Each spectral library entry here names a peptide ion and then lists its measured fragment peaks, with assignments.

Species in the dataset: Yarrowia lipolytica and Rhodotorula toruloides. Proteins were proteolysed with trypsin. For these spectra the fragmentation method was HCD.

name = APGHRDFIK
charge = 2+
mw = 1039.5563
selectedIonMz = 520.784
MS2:
Mz 129.101 Int 21 <y1-H2O+>
Mz 130.085 Int 20 <y1-NH3+>
Mz 141.101 Int 14 <a2+>
Mz 147.112 Int 41 <y1+>
Mz 169.096 Int 7 <b2+>
Mz 187.143 Int 7
Mz 215.138 Int 9
Mz 260.196 Int 8 <y2+>
Mz 310.211 Int 11
Mz 345.213 Int 10
Mz 355.671 Int 9
Mz 377.193 Int 12
Mz 391.190 Int 22 <b7++>
Mz 398.216 Int 9
Mz 407.265 Int 12 <y3+>
Mz 408.230 Int 8 <y6++>
Mz 412.213 Int 10
Mz 433.735 Int 33
Mz 436.740 Int 16 <y7++>
Mz 447.732 Int 20 <b8++>
Mz 477.251 Int 6
Mz 485.266 Int 100 <y8++>
Mz 503.267 Int 12
Mz 511.780 Int 36 <p-H2O++>
Mz 512.272 Int 12 <p-NH3++>
Mz 598.355 Int 13
Mz 599.359 Int 18
Mz 634.306 Int 19 <b6+>
Mz 712.442 Int 14
Mz 753.378 Int 7 <a7+>
Mz 781.374 Int 24 <b7+>
Mz 815.452 Int 7 <y6+>
Mz 823.421 Int 9
Mz 825.528 Int 19
Mz 866.462 Int 22 <a8+>
Mz 872.473 Int 34 <y7+>
Mz 894.457 Int 50 <b8+>
Mz 912.469 Int 7
Mz 926.572 Int 10
Mz 969.527 Int 8 <y8+>
Match confidence: secure

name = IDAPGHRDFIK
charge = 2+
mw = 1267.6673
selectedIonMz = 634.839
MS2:
Mz 129.101 Int 6 <y1-H2O+>
Mz 130.086 Int 6 <y1-NH3+>
Mz 136.075 Int 2
Mz 147.112 Int 12 <y1+>
Mz 178.320 Int 5
Mz 201.122 Int 4 <a2+>
Mz 229.117 Int 18 <b2+>
Mz 237.124 Int 3
Mz 260.197 Int 4 <y2+>
Mz 300.155 Int 5 <b3+>
Mz 398.214 Int 3
Mz 407.264 Int 6 <y3+>
Mz 431.712 Int 3 <b8++>
Mz 433.733 Int 3
Mz 447.733 Int 4
Mz 476.263 Int 3 <y8-H2O++>
Mz 485.266 Int 47 <y8++>
Mz 491.249 Int 5
Mz 494.309 Int 3
Mz 505.245 Int 11 <b9++>
Mz 511.779 Int 6 <y9-H2O++>
Mz 512.271 Int 3 <y9-NH3++>
Mz 520.784 Int 100 <y9++>
Mz 547.788 Int 6
Mz 561.788 Int 11 <b10++>
Mz 570.793 Int 4
Mz 578.298 Int 12 <y10++>
Mz 583.293 Int 3
Mz 625.835 Int 18 <p-H2O++>
Mz 678.392 Int 3 <y5+>
Mz 823.424 Int 5
Mz 862.414 Int 6 <b8+>
Mz 872.469 Int 8 <y7+>
Mz 894.452 Int 5
Mz 969.522 Int 26 <y8+>
Mz 1009.477 Int 8 <b9+>
Mz 1040.558 Int 5 <y9+>
Mz 1094.570 Int 4 <a10+>
Mz 1122.566 Int 13 <b10+>
Mz 1155.576 Int 5 <y10+>
Match confidence: secure